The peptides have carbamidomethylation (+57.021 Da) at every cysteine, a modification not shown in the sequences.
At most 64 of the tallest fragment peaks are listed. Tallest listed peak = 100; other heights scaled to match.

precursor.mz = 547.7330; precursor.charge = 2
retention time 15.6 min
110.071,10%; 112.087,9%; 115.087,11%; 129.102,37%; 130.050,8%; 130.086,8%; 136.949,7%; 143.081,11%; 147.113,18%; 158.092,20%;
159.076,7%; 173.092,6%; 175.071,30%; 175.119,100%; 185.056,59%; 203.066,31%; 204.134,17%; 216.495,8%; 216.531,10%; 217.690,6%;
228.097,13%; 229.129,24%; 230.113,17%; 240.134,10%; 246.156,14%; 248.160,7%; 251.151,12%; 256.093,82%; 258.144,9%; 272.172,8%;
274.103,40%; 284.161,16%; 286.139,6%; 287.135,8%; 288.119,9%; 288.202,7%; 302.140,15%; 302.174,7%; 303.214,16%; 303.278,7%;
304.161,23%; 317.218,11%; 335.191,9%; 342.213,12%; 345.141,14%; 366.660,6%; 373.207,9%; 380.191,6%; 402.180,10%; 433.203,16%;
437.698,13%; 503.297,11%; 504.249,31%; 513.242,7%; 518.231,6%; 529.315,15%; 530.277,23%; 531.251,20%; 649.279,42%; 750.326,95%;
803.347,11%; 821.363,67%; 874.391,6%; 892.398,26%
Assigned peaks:
- 175.119: y1
- 304.161: y2
- 433.203: y3
- 649.279: y5
- 750.326: y6
- 821.363: y7
- 892.398: y8
- 203.066: b2
- 274.103: b3
- 345.141: b4
- 158.092: y1-NH3
- 287.135: y2-NH3
- 366.660: y6-H2O 2+
- 803.347: y7-H2O
- 402.180: y7-H2O 2+
- 874.391: y8-H2O
- 437.698: y8-H2O 2+
- 185.056: b2-H2O
- 256.093: b3-H2O
- 175.071: a2
- 115.087: internal-AA-CO
- 143.081: internal-AA
- 159.076: internal-SA
- 173.092: internal-AT
- 230.113: internal-SAA
- 112.087: immonium R-NH3
Putative IDs:
1. DSAATTDEER, probability 0.99
Modifications: none | Molecular formula: C41H67N13O22 | Monoisotopic mass: 1093.4524 Da | Error: -0.8 ppm | Share of listed intensity explained: 62% | Cleavages seen: 7 of 9 | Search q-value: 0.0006 | Protein: DNA damage-binding protein 1 (DDB1, Q16531) | Measured neutral mass: 1093.451 Da | Residues the ladder does not order: D1-S2, T6-D7

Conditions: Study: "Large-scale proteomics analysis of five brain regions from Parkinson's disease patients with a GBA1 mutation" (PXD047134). The sample was sourced from Homo sapiens. Sample conditions: material: brain tissue; clinical group: idiopathic Parkinson's disease. Enzyme: trypsin. The fragmentation method was HCD, and the measurements were made on Q Exactive HF.